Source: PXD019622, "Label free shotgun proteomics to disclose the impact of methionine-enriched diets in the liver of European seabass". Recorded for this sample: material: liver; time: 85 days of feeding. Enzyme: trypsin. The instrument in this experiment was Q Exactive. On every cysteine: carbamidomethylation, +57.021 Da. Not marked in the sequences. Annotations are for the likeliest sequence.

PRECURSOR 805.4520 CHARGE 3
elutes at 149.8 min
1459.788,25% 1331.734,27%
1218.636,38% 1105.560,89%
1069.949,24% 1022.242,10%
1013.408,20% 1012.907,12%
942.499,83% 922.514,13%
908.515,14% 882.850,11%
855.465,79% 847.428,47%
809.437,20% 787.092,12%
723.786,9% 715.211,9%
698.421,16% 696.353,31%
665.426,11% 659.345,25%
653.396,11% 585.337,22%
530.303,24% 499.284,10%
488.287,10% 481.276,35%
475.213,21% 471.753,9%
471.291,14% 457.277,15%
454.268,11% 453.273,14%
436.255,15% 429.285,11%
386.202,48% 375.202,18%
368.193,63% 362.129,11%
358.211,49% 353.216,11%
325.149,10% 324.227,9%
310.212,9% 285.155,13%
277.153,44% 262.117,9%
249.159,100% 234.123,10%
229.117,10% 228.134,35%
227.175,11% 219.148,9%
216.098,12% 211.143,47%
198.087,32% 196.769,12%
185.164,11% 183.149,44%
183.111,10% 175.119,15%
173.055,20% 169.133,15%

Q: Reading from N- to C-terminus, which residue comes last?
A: R, arginine.

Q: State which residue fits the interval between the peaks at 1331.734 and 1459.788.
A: The gap comes to 128.054. The residue that fits is glutamine (Q), residue mass 128.059.

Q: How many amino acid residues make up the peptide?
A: Residue count: 21.

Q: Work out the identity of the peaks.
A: 175.119: y_1 +R, 530.303: y_4 +NIQ, 659.345: y_5 +E, 855.465: y_7 +PV, 942.499: y_8 +S, 471.753: y_8²⁺, 1105.560: y_9 +Y, 1218.636: y_10 +L, 1331.734: y_11 +L, 1459.788: y_12 +Q, 285.155: b_3 +GLN, 386.202: b_4 +T, 499.284: b_5 +I, 368.193: b_4-H2O, 481.276: b_5-H2O, 471.291: a_5, 324.227: int IPL, 358.211: int PLF, 375.202: int FVQ, 457.277: int PLFV, 488.287: int LFVQ, 585.337: int PLFVQ, 698.421: int PLFVQL

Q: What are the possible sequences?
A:
  GLNTIPLFVQLLYSPVENIQR (99%)

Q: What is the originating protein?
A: Catenin beta-1 (LOC127357703, A0A8C4HXS3), residues 599 to 619.

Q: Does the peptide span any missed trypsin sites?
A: It has none.

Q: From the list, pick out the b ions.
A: b3, b4 and b5.

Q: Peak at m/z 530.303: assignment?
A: The annotation at m/z 530.303 is y_4, which stands for the last 4 residues (NIQR), charge 1+.